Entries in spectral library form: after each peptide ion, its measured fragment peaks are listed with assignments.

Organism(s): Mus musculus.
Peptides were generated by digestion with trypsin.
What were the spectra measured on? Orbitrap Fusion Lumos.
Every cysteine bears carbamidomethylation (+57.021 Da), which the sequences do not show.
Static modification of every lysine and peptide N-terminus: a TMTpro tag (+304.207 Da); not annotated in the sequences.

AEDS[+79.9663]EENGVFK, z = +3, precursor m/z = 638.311
(1831.930;2.8),(1813.920;2.6),(1735.085;4.1),(1717.073;5.0),(1578.960;1.4)
(1560.952;7.4),(1275.777;4.4),(1216.466;10.9) b8,(1177.772;4.3),(1172.536;3.8)
(1154.527;3.4),(1136.513;4.3),(1127.584;1.4),(1118.490;44.7) b8-H3PO4,(1100.480;1.5)
(1061.468;3.7) b7-H3PO4,(1049.507;1.7),(1045.402;4.3) b6,(1044.446;2.7),(1023.652;2.1)
(1022.512;24.7),(1017.412;1.6) a6,(1016.449;3.3),(1004.482;1.5),(964.453;1.8)
(964.372;1.4),(947.426;24.5) b6-H3PO4,(932.485;1.9),(929.415;7.8),(919.431;4.1)
(916.360;1.8) b5,(901.420;3.1),(894.469;1.3),(868.519;1.5) y5,(818.384;46.7) b5-H3PO4
(800.372;3.0),(790.389;25.9),(772.379;3.9),(754.477;6.6) y4,(697.456;5.2) y3
(689.341;11.9) b4-H3PO4,(649.420;4.1),(620.320;16.6) b3,(614.205;1.3),(602.310;1.5) b3-H2O
(600.346;1.8),(598.388;100.0) y2,(598.327;3.7),(597.385;4.2),(589.321;27.5)
(551.238;2.9),(550.744;7.1),(547.339;1.3),(541.738;1.3),(540.310;2.3)
(531.238;2.8),(522.320;1.5),(522.233;5.5),(513.228;2.0) y10+++,(505.293;18.4) b2
(499.722;1.9),(477.299;1.6) a2,(461.303;1.6),(460.218;1.7),(456.206;1.5)
(451.319;44.1) y1,(450.317;2.2),(443.140;1.3),(434.257;1.7),(425.129;1.3)
(400.691;1.5),(388.287;5.5),(376.251;13.9) b1,(374.236;5.1),(348.256;2.1) a1
(337.150;6.7),(323.225;2.4),(310.103;1.4),(305.214;6.6) whole tag,(301.114;2.2) int. ENG
(286.103;2.9),(271.140;2.0) int. NGV,(254.112;1.4),(248.193;1.4),(246.156;3.4)
(244.213;2.2),(244.092;1.4) int. EN,(241.081;1.6),(232.176;1.3),(230.170;10.1)
(226.118;4.0),(226.082;3.2) int. EN-H2O,(208.108;1.5),(199.071;2.5),(175.119;4.3)
(173.149;1.6),(172.071;5.0) int. NG,(144.076;1.3) int. NG-CO,(120.081;9.3) F immonium,(110.071;2.2)
Conf.: very strong